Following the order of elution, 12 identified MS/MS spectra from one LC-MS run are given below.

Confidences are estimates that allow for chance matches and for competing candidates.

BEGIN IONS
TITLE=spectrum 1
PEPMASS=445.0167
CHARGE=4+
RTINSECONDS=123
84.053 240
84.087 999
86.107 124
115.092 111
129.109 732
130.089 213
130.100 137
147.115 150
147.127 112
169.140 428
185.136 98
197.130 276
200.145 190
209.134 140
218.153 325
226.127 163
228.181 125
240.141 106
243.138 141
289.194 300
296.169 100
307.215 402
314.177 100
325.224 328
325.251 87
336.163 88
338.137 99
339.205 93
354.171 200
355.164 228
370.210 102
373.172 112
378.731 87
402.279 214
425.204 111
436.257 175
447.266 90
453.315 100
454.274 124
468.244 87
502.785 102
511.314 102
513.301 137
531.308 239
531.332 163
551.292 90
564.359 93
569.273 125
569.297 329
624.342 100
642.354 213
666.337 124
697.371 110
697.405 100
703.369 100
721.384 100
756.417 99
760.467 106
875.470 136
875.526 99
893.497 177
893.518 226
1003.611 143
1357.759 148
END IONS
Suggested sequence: KPVKPVKEDPQELAAK
Posterior probability: 90%
Peak labels: {"y1-NH3": 130.089, "y1": 147.115, "b2-NH3": 209.134, "y2": 218.153, "y3": 289.194, "b3-H2O": 307.215, "b3": 325.224, "int(PQE)": 355.164, "y7-NH3 2+": 370.210, "int(KED)": 373.172, "y4": 402.279, "b4": 453.315, "b9-NH3 2+": 502.785, "b9 2+": 511.314, "y5-H2O": 513.301, "y5": 531.308, "int(PVKED)": 569.297, "y6-NH3": 642.354, "y7": 756.417, "b9-H2O": 1003.611, "b12-H2O": 1357.759}

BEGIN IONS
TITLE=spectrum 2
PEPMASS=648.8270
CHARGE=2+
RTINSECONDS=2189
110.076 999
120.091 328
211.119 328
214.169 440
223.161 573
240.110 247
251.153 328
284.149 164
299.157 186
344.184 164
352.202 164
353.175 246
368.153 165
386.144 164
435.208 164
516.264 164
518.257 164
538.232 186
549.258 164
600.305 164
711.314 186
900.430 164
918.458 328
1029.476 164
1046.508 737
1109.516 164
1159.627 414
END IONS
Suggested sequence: HLQQLQNMER
Posterior probability: 90%
Peak labels: {"b2": 251.153, "y3": 435.208, "y7-H2O": 900.430, "y7": 918.458, "y8-NH3": 1029.476, "y8": 1046.508}

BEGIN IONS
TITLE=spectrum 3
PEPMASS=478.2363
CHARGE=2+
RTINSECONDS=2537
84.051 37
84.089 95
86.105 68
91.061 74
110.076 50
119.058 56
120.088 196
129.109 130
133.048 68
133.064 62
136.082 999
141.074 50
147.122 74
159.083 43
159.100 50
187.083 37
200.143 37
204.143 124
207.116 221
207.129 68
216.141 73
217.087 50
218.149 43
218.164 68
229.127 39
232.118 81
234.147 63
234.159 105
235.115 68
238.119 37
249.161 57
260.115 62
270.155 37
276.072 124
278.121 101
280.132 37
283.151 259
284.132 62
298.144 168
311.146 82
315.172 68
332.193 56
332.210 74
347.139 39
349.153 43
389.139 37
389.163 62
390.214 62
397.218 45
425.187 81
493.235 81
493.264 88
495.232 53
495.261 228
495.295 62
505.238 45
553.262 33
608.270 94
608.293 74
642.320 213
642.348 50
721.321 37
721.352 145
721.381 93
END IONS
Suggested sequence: AYLDC(+57.02)VSK
Posterior probability: 90%
Peak labels: {"a2": 207.116, "y2": 234.147, "y4-H2O 2+": 238.119, "y4": 493.235, "y5": 608.270, "y6": 721.352}

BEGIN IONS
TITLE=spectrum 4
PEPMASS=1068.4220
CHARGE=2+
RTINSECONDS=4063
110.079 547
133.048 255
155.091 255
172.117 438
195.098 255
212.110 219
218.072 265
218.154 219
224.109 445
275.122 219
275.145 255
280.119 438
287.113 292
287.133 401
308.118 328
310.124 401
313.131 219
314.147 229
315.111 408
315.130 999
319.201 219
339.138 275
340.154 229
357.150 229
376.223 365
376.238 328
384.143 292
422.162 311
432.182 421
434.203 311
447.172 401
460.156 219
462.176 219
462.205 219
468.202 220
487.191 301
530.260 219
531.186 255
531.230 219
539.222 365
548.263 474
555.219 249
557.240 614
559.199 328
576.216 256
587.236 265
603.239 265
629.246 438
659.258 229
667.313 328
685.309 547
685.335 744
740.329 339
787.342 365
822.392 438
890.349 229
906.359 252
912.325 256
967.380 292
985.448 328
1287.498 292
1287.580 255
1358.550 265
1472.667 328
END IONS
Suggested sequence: DSPGC(+57.02)FNAGNMYHHGDGATK
Posterior probability: 90%
Peak labels: {"y3": 319.201, "b4-H2O": 339.138, "b4": 357.150, "y4": 376.223, "y6-H2O": 530.260, "y6": 548.263, "y7-H2O": 667.313, "y7": 685.335, "y8": 822.392, "b9": 906.359, "y9": 985.448, "y12": 1287.580, "y14": 1472.667}

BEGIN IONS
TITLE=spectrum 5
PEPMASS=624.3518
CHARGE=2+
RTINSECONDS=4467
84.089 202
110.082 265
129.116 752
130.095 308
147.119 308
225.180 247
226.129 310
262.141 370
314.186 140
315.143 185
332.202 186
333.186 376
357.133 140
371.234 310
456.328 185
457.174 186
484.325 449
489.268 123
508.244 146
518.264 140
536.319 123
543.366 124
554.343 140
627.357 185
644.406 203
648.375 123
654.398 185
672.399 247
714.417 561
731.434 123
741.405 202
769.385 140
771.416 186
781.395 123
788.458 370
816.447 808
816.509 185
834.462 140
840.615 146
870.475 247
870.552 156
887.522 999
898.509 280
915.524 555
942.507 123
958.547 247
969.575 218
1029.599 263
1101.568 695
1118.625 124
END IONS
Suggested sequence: RITISTSGVADK
Posterior probability: 99%
Peak labels: {"a1": 129.116, "y2": 262.141, "b3": 371.234, "a4": 456.328, "b4": 484.325, "y5": 489.268, "a6": 644.406, "b6-H2O": 654.398, "b6": 672.399, "a8": 788.458, "b8": 816.447, "a9": 887.522, "b9-NH3": 898.509, "b9": 915.524, "b11": 1101.568}

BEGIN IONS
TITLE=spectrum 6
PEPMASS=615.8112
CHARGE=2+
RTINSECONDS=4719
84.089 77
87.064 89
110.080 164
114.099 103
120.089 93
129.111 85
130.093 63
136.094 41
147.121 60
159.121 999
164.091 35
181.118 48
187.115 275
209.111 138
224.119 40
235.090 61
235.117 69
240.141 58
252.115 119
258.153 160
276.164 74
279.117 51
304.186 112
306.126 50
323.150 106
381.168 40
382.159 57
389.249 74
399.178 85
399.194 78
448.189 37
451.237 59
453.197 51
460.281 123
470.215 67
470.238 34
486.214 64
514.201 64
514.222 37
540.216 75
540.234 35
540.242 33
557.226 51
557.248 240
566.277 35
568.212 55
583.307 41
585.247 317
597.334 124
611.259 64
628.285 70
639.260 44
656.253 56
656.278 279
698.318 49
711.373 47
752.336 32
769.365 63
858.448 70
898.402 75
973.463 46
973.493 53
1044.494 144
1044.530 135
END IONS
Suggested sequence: SVADFNHALEK
Posterior probability: 90%
Peak labels: {"y4": 460.281, "y5": 597.334, "y6": 711.373, "y7": 858.448, "y8": 973.463, "y9": 1044.494}

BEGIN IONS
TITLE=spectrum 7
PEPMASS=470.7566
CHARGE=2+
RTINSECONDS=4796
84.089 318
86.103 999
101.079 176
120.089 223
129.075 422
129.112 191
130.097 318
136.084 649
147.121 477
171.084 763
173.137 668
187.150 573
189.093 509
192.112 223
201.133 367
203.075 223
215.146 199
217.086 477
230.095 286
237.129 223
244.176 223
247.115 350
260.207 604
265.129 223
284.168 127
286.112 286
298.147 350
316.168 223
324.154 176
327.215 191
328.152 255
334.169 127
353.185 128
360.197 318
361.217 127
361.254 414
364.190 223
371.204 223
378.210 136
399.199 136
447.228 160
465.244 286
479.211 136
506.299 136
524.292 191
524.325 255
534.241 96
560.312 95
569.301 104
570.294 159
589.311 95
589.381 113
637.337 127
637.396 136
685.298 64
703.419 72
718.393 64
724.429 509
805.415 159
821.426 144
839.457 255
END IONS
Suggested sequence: TDSLYTLK
Posterior probability: 90%
Peak labels: {"b2": 217.086, "y4-H2O": 506.299, "y5": 637.396, "y6": 724.429, "y7-H2O": 821.426, "y7": 839.457}

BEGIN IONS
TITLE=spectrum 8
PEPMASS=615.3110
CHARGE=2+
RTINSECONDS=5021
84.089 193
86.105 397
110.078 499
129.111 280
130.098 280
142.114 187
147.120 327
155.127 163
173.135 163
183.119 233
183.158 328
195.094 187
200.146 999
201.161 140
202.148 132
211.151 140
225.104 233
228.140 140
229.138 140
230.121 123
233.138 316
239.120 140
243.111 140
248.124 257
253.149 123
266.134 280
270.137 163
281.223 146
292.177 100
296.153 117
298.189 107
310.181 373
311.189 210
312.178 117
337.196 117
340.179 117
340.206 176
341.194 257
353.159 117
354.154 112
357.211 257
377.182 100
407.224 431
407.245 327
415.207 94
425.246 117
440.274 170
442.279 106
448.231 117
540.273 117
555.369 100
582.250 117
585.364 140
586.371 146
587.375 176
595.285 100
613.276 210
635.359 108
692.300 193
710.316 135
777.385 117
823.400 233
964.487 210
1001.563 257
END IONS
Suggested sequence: AGHSLEDLPYK
Posterior probability: 90%
Peak labels: {"y2": 310.181, "b4": 353.159, "y3": 407.224, "b5-H2O": 448.231, "b6": 595.285, "b7-H2O": 692.300, "b7": 710.316, "b8": 823.400, "y8": 964.487}

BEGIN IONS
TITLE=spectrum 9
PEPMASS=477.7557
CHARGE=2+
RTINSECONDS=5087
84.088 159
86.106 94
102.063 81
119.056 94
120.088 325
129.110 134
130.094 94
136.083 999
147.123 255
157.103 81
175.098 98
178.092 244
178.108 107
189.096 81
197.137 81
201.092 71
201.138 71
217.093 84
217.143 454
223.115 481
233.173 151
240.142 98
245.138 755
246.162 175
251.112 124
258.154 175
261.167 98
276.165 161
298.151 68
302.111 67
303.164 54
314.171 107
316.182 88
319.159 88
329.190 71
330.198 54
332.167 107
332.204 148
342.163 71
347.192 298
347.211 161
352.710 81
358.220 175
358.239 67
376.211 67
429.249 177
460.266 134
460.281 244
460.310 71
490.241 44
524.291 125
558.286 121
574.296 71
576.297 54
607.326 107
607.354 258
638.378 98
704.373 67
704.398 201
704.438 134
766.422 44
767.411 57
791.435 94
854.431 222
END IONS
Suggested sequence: YSPFIAEK
Posterior probability: 90%
Peak labels: {"y3-H2O": 329.190, "y3": 347.192, "y6 2+": 352.710, "y4": 460.281, "y5": 607.354, "y6": 704.398, "y7": 791.435}

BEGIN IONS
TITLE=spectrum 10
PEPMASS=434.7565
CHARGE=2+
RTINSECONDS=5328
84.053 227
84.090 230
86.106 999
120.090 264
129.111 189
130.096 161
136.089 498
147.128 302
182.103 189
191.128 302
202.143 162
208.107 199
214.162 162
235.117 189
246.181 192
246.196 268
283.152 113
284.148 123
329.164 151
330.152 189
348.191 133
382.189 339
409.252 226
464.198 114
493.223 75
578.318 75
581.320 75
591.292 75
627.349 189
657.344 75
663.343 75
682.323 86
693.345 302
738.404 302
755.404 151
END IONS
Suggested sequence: IQAFYVK
Posterior probability: 90%
Peak labels: {"y2": 246.181, "y3": 409.252, "y5": 627.349, "y6": 755.404}

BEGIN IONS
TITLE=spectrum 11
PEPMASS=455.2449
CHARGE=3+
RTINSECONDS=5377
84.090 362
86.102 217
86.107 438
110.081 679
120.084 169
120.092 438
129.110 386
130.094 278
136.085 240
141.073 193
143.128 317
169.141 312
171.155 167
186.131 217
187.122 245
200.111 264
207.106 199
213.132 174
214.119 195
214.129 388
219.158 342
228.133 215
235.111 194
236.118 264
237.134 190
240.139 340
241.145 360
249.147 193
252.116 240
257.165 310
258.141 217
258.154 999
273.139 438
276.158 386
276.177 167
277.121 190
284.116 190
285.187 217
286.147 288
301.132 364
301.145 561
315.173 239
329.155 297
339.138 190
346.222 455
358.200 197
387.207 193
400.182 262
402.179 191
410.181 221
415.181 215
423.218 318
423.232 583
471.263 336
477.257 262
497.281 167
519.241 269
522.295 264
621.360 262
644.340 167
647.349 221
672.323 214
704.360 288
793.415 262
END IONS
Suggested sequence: GLYHNSAVVFEK
Posterior probability: 90%
Peak labels: {"b4 2+": 236.118, "y2-H2O": 258.141, "y2": 276.158, "y3": 423.218, "y4": 522.295, "y5": 621.360, "b6": 672.323}

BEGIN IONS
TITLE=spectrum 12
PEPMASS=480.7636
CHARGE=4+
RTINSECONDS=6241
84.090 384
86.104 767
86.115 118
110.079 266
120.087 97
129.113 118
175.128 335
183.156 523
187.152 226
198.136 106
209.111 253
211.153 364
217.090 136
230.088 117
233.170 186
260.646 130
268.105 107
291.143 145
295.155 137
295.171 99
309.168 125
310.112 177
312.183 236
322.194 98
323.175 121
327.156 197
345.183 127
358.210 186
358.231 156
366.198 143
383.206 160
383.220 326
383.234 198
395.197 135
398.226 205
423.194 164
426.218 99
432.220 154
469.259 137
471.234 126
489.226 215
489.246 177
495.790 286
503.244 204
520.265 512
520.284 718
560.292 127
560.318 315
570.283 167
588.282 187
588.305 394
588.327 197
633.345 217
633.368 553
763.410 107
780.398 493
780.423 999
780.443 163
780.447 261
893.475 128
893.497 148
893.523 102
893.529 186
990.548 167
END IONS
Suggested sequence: KSESGVINDPIFIHAHR
Posterior probability: 99%
Peak labels: {"y4 2+": 260.646, "y2-NH3": 295.155, "y2": 312.183, "b3": 345.183, "y3-NH3": 366.198, "y3": 383.220, "int(FIH)": 398.226, "b4": 432.220, "int(FIHA)": 469.259, "b5-H2O": 471.234, "b5": 489.226, "y8 2+": 495.790, "y4-NH3": 503.244, "y4": 520.265, "b6-H2O": 570.283, "b6": 588.305, "y5": 633.368, "y6-NH3": 763.410, "y6": 780.423, "y7": 893.523, "y8": 990.548}

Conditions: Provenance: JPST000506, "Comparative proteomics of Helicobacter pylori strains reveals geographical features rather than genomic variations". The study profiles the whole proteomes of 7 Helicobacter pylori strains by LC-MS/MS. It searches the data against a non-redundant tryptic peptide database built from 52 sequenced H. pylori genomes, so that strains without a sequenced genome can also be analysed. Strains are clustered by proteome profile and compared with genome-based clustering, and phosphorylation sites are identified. Proteins were subjected to digestion with trypsin.